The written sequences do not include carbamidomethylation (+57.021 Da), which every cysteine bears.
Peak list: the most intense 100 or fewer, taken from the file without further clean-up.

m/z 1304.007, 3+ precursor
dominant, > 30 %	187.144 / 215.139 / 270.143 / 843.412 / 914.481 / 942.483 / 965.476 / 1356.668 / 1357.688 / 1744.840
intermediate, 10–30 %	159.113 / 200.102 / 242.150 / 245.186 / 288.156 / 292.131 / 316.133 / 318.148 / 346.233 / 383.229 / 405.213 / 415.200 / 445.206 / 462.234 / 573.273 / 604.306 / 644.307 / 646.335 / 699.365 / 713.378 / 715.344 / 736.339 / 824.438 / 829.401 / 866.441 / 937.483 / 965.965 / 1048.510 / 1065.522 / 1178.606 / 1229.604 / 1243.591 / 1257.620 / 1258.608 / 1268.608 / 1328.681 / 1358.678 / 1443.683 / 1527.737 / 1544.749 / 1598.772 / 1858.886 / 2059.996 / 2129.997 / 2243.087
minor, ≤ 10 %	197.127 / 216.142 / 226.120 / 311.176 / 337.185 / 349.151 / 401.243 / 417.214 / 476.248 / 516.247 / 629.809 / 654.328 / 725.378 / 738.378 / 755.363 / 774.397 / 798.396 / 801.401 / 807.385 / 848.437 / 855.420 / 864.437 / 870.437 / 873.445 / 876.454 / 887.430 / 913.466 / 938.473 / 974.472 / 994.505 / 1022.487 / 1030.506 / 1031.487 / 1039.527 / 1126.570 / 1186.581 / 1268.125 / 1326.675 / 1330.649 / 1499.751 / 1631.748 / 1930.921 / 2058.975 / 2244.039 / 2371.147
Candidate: LSTACPGRVPSMVSTSLNAEALQYLQGYLQAASVTLL
ID confidence: 99%
PTMs: only the fixed ones
Calculated mass: 3909.0016 Da
Matched intensity: 45%
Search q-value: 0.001
Organism: Cricetulus griseus
Neutral mass: 3908.999 Da
Order taken from the database: L1-R8, Y24-V34
Annotation: 942.483 -> b9 | 270.143 -> internal-VST-H2O | 1356.668 -> b13 | 843.412 -> b8 | 965.476 -> b19++ | 914.481 -> a9 | 1744.840 -> b17 | 1258.608 -> b24-H2O++ | 1065.522 -> b21++ | 1328.681 -> a13 | 1443.683 -> b14 | 245.186 -> y2 | 405.213 -> internal-LQY | 346.233 -> y3 | 318.148 -> internal-SMV | 2243.087 -> b22 | 1257.620 -> b12 | 1858.886 -> b18 | 415.200 -> internal-VPSM | 1229.604 -> a12 | 316.133 -> internal-PSM | 1544.749 -> b15 | 1527.737 -> b15-NH3 | 288.156 -> internal-VST | 462.234 -> internal-YLQG | 2129.997 -> b21 | 1631.748 -> b16 | 349.151 -> internal-QGY | 1039.527 -> b10 | 1126.570 -> b11 | 1022.487 -> b10-NH3 | 476.248 -> internal-ALQY | 864.437 -> b17-NH3++ | 2058.975 -> b20 | 2371.147 -> b23 | 807.385 -> b16-H2O++

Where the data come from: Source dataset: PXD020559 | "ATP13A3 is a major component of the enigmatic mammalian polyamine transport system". The sample comes from Cricetulus griseus. Recorded for this sample: strain: CHO cells; material: cells; extract: membrane fraction. Digestion protease: trypsin. The data come from Q Exactive HF. Fragment peaks have been charge-reduced to 1+ wherever their charge could be determined.